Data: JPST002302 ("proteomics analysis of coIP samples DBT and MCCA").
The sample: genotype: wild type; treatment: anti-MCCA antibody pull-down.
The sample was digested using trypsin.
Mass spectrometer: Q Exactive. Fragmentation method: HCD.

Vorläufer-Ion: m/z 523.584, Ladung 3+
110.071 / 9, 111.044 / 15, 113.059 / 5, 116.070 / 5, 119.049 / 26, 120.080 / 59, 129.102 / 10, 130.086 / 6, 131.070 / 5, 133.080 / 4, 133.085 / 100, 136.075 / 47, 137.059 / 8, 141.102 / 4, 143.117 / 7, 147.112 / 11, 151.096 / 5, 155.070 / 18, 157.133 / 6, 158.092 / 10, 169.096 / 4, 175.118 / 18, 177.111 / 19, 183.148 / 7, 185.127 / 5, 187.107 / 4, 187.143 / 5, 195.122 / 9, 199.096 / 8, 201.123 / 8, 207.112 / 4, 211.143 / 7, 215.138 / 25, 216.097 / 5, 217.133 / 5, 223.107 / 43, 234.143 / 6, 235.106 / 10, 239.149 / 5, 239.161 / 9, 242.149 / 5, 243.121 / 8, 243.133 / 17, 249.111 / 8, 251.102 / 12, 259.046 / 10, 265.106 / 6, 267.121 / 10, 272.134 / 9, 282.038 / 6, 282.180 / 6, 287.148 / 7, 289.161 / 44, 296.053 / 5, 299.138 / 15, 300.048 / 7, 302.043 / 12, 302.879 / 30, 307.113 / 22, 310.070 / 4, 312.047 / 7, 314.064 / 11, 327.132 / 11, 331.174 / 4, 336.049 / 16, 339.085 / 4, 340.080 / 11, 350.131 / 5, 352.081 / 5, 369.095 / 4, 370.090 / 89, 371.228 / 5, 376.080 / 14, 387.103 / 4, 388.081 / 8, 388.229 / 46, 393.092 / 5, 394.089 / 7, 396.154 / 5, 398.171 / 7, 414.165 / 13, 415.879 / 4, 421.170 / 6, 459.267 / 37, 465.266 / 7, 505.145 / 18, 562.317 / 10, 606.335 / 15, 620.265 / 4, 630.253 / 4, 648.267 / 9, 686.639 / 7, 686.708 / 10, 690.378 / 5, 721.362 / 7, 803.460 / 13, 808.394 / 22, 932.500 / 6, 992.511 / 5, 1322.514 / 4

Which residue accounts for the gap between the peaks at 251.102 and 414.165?
The two peaks differ by 163.063; this matches tyrosine (Y), residue mass 163.063.

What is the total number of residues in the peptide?
Length: 14 residues.

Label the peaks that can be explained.
175.12 y1
289.16 y3
388.23 y4
459.27 y5
606.34 y6
721.36 y7
808.39 y8
992.51 y10
251.10 b2
414.17 b3
648.27 b5
158.09 y1-NH3
272.13 y3-NH3
396.15 b3-H2O
630.25 b5-H2O
223.11 a2
620.27 a5
350.13 internal SDF
398.17 internal YYA
421.17 internal SDFA
120.08 imm(F)
136.08 imm(Y)

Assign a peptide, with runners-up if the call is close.
1) SYYYAISDFAVGGR - 99%

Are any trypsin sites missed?
There are none.

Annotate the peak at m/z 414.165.
It is b3 at m/z 414.165: the first 3 residues (SYY), charge 1+.

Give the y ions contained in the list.
y1, y3, y4, y5, y6, y7, y8 and y10.

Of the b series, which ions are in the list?
b2, b3 and b5.